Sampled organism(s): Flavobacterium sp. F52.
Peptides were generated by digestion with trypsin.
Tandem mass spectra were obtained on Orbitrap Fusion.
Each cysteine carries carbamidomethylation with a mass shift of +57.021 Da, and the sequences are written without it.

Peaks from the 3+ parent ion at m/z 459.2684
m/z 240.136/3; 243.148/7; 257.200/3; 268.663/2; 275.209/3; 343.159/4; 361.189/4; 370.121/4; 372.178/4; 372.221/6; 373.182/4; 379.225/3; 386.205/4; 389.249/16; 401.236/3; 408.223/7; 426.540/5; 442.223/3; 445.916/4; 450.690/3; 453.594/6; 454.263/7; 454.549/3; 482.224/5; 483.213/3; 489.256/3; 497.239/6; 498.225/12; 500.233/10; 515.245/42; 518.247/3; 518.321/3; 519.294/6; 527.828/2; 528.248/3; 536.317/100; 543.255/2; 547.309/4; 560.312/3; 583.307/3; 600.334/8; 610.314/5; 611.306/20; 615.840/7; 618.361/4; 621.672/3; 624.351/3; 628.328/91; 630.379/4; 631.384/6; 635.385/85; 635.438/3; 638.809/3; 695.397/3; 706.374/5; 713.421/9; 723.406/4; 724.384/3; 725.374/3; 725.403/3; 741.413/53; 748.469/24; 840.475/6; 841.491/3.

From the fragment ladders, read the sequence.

Neutral precursor mass: 1374.783 Da, from m/z 459.2684 at charge 3+.

The y ladder begins at 19.018 (water plus a proton) and is read from the C-terminus:
y2 275.209: +256.191 = perhaps K + K
y3 389.249: +114.040 = N
y4 536.317: +147.068 = F
y5 635.385: +99.068 = V
y6 748.469: +113.084 = L/I
What remains between the final y ion and the whole peptide (MH+)? 627.32 = an unresolved gap

We read the b series from the N-terminus, starting from a proton (1.007):
b(n) 386.205: +385.198 = an unresolved gap
b(n) 515.245: +129.040 = E
b(n) 628.328: +113.083 = L/I
b(n) 741.413: +113.085 = L/I
b(n) 840.475: +99.062 = V

These steps get as far as [385.198]ELLVFN[256.191], leaving the gaps open. L stands for leucine or isoleucine, which have the same mass.

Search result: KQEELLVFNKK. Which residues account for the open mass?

385.198 Da is KQE, whose residues add up to 385.196.
256.191 Da is KK, whose residues add up to 256.190.
Total: 1374.787 Da calculated, 1374.783 Da from the precursor.

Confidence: 0.99
What each peak is: b2-NH3+ 240.136 | y4++ 268.663 | y2+ 275.209 | int(VFN) 361.189 | int(EEL) 372.178 | y3-NH3+ 372.221 | b3+ 386.205 | y3+ 389.249 | precursor-NH3+++ 453.594 | b4-H2O+ 497.239 | int(QEEL) 500.233 | b4+ 515.245 | y4-NH3+ 519.294 | y4+ 536.317 | a5+ 600.334 | b5-H2O+ 610.314 | b5-NH3+ 611.306 | y10-NH3++ 615.840 | y5-NH3+ 618.361 | y10++ 624.351 | b5+ 628.328 | y5+ 635.385 | a6+ 713.421 | b6-H2O+ 723.406 | b6-NH3+ 724.384 | b6+ 741.413 | y6+ 748.469 | b7+ 840.475